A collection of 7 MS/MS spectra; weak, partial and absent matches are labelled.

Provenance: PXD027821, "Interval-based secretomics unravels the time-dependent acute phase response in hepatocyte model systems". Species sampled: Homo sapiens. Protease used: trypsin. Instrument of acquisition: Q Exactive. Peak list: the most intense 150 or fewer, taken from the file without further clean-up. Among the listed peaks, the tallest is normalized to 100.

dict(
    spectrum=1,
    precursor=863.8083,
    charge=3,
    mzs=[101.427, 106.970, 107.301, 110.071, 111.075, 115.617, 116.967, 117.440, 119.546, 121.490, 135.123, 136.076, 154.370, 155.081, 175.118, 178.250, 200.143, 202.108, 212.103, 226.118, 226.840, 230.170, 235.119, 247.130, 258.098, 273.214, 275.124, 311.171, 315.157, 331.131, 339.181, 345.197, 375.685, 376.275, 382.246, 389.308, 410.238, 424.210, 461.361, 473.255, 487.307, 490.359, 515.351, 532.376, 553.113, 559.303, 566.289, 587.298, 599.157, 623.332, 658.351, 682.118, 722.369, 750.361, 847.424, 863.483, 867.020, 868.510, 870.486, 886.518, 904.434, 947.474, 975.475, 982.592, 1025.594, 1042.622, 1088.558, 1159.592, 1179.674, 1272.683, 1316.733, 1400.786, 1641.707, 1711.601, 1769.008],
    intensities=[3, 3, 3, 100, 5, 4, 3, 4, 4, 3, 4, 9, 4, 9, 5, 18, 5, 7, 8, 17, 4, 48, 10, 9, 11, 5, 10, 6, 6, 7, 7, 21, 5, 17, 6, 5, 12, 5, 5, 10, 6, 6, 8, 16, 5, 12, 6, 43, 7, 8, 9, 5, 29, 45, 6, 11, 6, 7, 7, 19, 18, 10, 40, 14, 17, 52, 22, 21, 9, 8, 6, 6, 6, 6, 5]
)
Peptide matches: {"[TMT6plex]-DQNYPGAIAIHHPNVAEK[TMT6plex]R isolated at M+1": 0.99}
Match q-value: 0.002
Order not shown by the fragments: P5-G6, P13-E17
Explained peaks:
175.118 → y1
532.376 → y2
1042.622 → y7
1179.674 → y8
1316.733 → y9
345.197 → b1
473.255 → b2
587.298 → b3
750.361 → b4
904.434 → b6
975.475 → b7
1088.558 → b8
1159.592 → b9
1272.683 → b10
515.351 → y2-NH3
1025.594 → y7-NH3
559.303 → a3
722.369 → a4
947.474 → a7
155.081 → int PG
212.103 → int PN
226.118 → int PGA
235.119 → int HP
247.130 → int HH-CO
275.124 → int HH
311.171 → int PNV
410.238 → int PGAIA
487.307 → int EK[TMT6plex]
868.510 → int PNVAEK[TMT6plex]
110.071 → Imm-H
136.076 → Imm-Y
230.170 → intact tag
111.075 → Imm-H 13C

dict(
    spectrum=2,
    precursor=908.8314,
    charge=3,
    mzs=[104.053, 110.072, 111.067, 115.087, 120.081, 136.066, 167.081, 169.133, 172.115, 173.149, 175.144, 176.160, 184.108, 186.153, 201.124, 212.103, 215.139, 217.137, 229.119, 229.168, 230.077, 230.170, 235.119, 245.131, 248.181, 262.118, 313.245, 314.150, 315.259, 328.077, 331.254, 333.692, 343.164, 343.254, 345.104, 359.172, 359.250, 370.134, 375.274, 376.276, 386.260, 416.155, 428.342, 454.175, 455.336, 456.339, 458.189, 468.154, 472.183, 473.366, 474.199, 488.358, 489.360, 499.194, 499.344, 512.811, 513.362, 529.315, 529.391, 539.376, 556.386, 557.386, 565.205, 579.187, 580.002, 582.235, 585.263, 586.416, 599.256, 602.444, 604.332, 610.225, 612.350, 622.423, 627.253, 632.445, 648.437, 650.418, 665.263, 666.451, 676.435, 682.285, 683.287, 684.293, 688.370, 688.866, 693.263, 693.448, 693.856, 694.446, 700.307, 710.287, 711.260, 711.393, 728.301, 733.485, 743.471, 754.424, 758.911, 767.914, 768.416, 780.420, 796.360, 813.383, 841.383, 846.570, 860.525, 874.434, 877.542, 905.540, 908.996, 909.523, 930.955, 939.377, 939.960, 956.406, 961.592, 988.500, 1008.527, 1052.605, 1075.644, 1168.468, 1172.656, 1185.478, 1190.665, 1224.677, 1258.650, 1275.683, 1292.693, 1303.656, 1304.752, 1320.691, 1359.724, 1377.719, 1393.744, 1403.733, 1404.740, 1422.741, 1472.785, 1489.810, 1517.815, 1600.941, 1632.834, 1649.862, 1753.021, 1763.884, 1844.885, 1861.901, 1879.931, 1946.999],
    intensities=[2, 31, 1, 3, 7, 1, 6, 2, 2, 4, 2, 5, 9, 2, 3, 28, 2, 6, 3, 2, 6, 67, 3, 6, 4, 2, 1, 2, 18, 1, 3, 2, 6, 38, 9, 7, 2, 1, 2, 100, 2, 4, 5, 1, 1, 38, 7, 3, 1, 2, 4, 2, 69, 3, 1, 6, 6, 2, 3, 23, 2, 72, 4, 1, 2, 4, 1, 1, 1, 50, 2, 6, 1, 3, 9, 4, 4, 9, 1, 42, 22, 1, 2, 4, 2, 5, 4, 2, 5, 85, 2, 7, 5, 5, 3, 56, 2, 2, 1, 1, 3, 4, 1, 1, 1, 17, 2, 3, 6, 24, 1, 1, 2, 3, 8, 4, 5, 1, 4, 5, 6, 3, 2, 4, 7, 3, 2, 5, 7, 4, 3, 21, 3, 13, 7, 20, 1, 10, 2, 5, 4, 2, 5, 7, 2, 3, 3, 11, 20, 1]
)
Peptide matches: {"[TMT6plex]-IITHPNFNGN[Ammonia-loss]TLDNDIMLIK[TMT6plex]": 0.35, "[TMT6plex]-IITHPNFN[Ammonia-loss]GNTLDNDIMLIK[TMT6plex]": 0.35}
Explained peaks, assuming the first:
376.276 → y1
489.360 → y2
602.444 → y3
733.485 → y4
846.570 → y5
961.592 → y6
1075.644 → y7
1190.665 → y8
343.254 → b1
456.339 → b2
557.386 → b3
694.446 → b4
905.540 → b6
1052.605 → b7
1320.691 → b10
767.914 → b12(2+)
1649.862 → b13
1763.884 → b14
939.960 → b15(2+)
359.250 → y1-NH3
529.315 → y7-H2O(2+)
1172.656 → y8-H2O
539.376 → b3-H2O
676.435 → b4-H2O
1303.656 → b10-NH3
1403.733 → b11-H2O
758.911 → b12-H2O(2+)
1632.834 → b13-NH3
1861.901 → b15-NH3
930.955 → b15-H2O(2+)
315.259 → a1
428.342 → a2
529.391 → a3
666.451 → a4
877.542 → a6
1292.693 → a10
184.108 → int PN-CO
201.124 → int LD-CO
212.103 → int PN
215.139 → int IT
217.137 → int IM-CO
229.119 → int LD
230.077 → int DN
235.119 → int HP
245.131 → int IM
262.118 → int NF
343.164 → int LDN
345.104 → int DND
359.172 → int PNF
370.134 → int NGN[Ammonia-loss]T
416.155 → int FNGN[Ammonia-loss]
458.189 → int LDND
474.199 → int NDIM
627.253 → int PNFNGN[Ammonia-loss]
104.053 → Imm-M
110.072 → Imm-H
120.081 → Imm-F
230.170 → intact tag
1404.740 → b11-H2O 13C

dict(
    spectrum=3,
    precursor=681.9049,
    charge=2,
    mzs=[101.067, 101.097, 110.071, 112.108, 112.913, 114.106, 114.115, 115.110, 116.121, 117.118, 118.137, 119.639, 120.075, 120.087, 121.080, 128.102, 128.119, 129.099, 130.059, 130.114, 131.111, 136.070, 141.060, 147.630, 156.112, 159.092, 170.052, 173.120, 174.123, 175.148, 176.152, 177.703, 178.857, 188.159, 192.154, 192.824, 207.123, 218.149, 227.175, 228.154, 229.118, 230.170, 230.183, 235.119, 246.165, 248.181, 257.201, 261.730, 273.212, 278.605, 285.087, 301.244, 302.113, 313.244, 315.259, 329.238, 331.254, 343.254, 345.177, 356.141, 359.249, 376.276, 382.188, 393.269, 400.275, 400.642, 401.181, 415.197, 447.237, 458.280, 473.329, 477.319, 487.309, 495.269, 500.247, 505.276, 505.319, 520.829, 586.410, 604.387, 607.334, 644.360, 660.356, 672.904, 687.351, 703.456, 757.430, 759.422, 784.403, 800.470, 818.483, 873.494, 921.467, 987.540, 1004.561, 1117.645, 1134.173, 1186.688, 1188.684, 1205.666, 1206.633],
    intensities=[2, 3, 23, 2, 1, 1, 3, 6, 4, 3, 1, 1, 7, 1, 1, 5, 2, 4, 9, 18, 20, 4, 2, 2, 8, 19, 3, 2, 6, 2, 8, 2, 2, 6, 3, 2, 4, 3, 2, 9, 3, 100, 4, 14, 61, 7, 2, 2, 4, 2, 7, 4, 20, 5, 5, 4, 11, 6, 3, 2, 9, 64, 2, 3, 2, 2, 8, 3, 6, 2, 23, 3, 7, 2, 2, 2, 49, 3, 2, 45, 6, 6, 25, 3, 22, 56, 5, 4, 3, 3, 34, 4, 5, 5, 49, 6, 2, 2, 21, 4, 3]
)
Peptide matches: {"[TMT6plex]-IW[Oxidation]DVVEK[TMT6plex]": 0.40}
Explained peaks:
376.276 → y1
505.319 → y2
604.387 → y3
703.456 → y4
818.483 → y5
343.254 → b1
660.356 → b3
759.422 → b4
987.540 → b6
359.249 → y1-NH3
487.309 → y2-H2O
800.470 → y5-H2O
315.259 → a1
672.904 → parent-H2O(2+)
159.092 → Imm-W
230.170 → intact tag

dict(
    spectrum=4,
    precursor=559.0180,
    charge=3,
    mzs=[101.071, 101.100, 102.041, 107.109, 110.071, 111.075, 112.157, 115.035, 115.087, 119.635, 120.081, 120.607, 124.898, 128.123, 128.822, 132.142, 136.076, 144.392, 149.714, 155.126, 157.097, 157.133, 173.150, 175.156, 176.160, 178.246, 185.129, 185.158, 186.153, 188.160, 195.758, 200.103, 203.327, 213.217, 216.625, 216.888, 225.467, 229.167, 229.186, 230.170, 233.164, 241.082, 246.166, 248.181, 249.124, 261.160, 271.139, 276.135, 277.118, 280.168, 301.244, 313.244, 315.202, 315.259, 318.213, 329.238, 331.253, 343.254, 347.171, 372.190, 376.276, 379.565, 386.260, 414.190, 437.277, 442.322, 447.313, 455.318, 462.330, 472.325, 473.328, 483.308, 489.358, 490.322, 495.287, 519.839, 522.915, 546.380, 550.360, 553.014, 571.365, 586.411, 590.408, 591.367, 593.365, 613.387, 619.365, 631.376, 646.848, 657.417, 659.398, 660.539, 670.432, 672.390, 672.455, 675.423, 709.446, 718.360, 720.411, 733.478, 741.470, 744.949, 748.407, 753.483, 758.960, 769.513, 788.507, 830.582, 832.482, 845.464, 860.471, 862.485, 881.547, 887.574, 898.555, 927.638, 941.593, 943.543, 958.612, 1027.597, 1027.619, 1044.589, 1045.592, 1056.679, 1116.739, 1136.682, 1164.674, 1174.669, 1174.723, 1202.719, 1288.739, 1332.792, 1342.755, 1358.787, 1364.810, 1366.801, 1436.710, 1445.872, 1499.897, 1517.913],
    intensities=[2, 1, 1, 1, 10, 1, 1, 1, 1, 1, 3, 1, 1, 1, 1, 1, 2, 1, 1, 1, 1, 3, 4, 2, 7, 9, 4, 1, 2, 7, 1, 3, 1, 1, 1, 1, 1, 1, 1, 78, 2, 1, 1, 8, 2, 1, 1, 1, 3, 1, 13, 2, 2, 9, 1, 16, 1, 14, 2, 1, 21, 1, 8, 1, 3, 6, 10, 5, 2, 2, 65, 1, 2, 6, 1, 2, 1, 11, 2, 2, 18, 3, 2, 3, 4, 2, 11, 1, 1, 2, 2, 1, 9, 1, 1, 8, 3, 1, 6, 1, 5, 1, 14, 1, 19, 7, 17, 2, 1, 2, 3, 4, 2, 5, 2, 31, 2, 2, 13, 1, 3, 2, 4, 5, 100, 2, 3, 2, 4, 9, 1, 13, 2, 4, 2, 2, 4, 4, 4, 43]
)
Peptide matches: {"[TMT6plex]-LFEEPK[TMT6plex]PK[TMT6plex]": 0.99}
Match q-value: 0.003
Order not shown by the fragments: none
Explained peaks:
376.276 → y1
473.328 → y2
830.582 → y3
927.638 → y4
1056.679 → y5
593.365 → y6(2+)
1332.792 → y7
343.254 → b1
490.322 → b2
619.365 → b3
748.407 → b4
845.464 → b5
1202.719 → b6
455.318 → y2-H2O
519.839 → y5-H2O(2+)
315.259 → a1
462.330 → a2
591.367 → a3
720.411 → a4
1174.723 → a6
553.014 → parent-H2O(3+)
120.081 → Imm-F
230.170 → intact tag
128.123 → tag reporter

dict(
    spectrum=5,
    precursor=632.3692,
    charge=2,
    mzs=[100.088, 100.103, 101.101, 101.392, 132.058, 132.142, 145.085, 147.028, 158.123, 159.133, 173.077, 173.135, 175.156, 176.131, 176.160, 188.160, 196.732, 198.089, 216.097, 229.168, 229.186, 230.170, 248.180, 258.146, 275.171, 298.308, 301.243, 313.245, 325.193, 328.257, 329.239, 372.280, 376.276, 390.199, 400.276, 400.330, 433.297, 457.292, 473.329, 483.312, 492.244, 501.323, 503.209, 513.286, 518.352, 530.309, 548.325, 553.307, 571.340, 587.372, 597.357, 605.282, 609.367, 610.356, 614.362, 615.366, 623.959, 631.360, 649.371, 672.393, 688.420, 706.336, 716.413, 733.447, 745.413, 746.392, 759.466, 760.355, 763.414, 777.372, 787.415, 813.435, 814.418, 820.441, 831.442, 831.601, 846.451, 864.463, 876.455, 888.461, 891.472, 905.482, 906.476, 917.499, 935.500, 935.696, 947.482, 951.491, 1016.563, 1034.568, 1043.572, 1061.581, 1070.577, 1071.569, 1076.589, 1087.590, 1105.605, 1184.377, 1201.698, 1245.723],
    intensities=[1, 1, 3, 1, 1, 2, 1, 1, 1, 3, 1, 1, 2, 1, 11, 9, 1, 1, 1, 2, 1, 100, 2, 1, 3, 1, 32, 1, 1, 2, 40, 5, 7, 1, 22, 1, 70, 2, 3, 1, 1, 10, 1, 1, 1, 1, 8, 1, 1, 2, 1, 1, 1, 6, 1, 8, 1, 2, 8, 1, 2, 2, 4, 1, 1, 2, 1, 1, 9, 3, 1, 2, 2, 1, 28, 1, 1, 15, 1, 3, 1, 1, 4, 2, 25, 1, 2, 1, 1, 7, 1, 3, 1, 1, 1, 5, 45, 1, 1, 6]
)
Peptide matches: {"[TMT6plex]-VATNTDGK[TMT6plex]": 0.99}
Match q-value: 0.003
Cleavage: one end was not made by the enzyme
Order not shown by the fragments: none
Explained peaks:
376.276 → y1
433.297 → y2
548.325 → y3
649.371 → y4
325.193 → y4(2+)
763.414 → y5
864.463 → y6
935.500 → y7
329.239 → b1
400.276 → b2
501.323 → b3
615.366 → b4
716.413 → b5
831.442 → b6
888.461 → b7
530.309 → y3-H2O
631.360 → y4-H2O
746.392 → y5-NH3
846.451 → y6-H2O
483.312 → b3-H2O
597.357 → b4-H2O
813.435 → b6-H2O
814.418 → b6-NH3
301.243 → a1
372.280 → a2
473.329 → a3
587.372 → a4
688.420 → a5
198.089 → int TN-H2O
216.097 → int TN
230.170 → intact tag

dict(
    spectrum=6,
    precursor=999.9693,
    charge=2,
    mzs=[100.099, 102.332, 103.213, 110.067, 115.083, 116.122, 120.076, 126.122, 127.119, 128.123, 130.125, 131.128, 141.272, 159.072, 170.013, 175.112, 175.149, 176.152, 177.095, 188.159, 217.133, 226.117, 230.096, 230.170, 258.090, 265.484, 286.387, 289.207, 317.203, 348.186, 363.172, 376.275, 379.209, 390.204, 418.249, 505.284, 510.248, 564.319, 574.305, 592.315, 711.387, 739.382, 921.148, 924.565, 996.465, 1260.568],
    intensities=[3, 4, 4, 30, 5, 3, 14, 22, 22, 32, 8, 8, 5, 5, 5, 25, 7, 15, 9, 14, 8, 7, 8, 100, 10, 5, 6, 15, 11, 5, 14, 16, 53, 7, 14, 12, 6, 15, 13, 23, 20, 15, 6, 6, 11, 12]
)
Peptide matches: {"[TMT6plex]-STSSFPC[Carbamidomethyl]PAGHFN[Deamidated]GFR": 0.65}
Explained peaks:
379.209 → y3
1260.568 → y11
317.203 → b1
418.249 → b2
505.284 → b3
592.315 → b4
739.382 → b5
996.465 → b7
574.305 → b4-H2O
289.207 → a1
564.319 → a4
711.387 → a5
226.117 → int PAG
510.248 → int PAGHF
230.170 → intact tag
126.122 → tag reporter
127.119 → tag reporter
128.123 → tag reporter

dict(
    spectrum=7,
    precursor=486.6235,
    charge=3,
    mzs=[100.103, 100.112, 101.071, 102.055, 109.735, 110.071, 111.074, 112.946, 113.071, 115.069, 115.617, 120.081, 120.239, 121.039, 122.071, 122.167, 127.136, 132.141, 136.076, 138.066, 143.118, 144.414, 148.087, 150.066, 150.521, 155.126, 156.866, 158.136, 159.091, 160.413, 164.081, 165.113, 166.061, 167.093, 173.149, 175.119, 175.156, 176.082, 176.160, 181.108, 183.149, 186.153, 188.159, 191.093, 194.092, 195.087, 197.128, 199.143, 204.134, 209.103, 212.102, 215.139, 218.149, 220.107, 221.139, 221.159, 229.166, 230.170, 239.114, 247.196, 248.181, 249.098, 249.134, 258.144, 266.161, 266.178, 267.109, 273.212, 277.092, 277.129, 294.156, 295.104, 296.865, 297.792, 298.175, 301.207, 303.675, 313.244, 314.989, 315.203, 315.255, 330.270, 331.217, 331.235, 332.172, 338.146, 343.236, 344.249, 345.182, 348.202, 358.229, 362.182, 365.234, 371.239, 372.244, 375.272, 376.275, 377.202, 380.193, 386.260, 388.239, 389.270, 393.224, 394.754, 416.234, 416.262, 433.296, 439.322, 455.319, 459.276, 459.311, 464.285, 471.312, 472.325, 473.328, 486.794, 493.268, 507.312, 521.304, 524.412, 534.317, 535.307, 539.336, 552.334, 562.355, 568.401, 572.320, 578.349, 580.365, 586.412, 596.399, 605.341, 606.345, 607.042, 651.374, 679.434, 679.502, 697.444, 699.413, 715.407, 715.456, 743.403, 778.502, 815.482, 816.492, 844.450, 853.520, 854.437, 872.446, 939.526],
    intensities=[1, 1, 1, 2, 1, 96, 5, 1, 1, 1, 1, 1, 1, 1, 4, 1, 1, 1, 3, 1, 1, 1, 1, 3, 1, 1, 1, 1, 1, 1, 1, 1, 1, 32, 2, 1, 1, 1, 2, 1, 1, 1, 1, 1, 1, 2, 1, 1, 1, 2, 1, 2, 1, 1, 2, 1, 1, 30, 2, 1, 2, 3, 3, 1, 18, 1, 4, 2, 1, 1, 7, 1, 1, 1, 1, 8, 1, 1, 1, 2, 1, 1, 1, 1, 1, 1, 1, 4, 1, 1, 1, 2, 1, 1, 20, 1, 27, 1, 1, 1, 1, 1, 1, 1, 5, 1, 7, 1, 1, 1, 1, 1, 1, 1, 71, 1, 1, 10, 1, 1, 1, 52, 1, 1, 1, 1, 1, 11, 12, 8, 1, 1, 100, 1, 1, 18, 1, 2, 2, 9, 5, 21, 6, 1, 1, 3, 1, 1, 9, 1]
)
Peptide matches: {"[TMT6plex]-AAYAHELPK[TMT6plex]": 0.99}
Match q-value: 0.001
Cleavage: one end was not made by the enzyme
Order not shown by the fragments: none
Explained peaks:
376.275 → y1
473.328 → y2
586.412 → y3
715.456 → y4
358.229 → y4(2+)
301.207 → b1
372.244 → b2
535.307 → b3
606.345 → b4
743.403 → b5
872.446 → b6
493.268 → b7(2+)
455.319 → y2-H2O
568.401 → y3-H2O
697.444 → y4-H2O
854.437 → b6-H2O
273.212 → a1
344.249 → a2
507.312 → a3
578.349 → a4
715.407 → a5
844.450 → a6
181.108 → int AH-CO
209.103 → int AH
239.114 → int HE-CO
249.098 → int HE-H2O
267.109 → int HE
338.146 → int AHE
362.182 → int HEL-H2O
380.193 → int HEL
102.055 → Imm-E
110.071 → Imm-H
136.076 → Imm-Y
230.170 → intact tag
127.136 → tag reporter
111.074 → Imm-H 13C